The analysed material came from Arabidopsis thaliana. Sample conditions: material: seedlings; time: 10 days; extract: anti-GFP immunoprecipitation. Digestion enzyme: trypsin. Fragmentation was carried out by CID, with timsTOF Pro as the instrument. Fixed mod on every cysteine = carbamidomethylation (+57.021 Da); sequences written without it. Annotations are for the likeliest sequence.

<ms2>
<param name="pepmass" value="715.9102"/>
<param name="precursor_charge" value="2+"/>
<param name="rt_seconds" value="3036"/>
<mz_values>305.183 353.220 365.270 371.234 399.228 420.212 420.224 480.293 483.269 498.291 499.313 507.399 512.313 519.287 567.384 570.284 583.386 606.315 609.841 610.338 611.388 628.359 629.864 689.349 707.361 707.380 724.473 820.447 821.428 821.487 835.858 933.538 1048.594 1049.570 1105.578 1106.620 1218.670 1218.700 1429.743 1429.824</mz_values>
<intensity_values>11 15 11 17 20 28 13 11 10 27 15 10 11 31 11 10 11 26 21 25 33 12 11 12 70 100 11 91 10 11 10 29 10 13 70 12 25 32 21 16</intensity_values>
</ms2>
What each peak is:
305.18 y3
399.23 internal-LGDI
420.21 y4
480.29 b5-H2O
498.29 b5
519.29 y5
583.39 a6
606.32 y6
609.84 y12++
610.34 y12++ iso1
611.39 b6
689.35 y7-H2O
707.36 y7
724.47 b7
820.45 y8
933.54 y9
1105.58 y11
1218.67 y12
Peptide: LVLGDIITSVN(+0.98)GTK (0.98)
Mods: deamidation on N11; Molecular formula: C63H111N15O22; Monoisotopic mass: 1429.8028 Da; Precursor error: +2.1 ppm; Share of listed intensity explained: 59%; From protein: Protease Do-like 1, chloroplastic (DEGP1, O22609); Position in protein: 382-395; Species: Arabidopsis thaliana; Order not fixed by the main ion series: L1-V2, G4-D5, G12-K14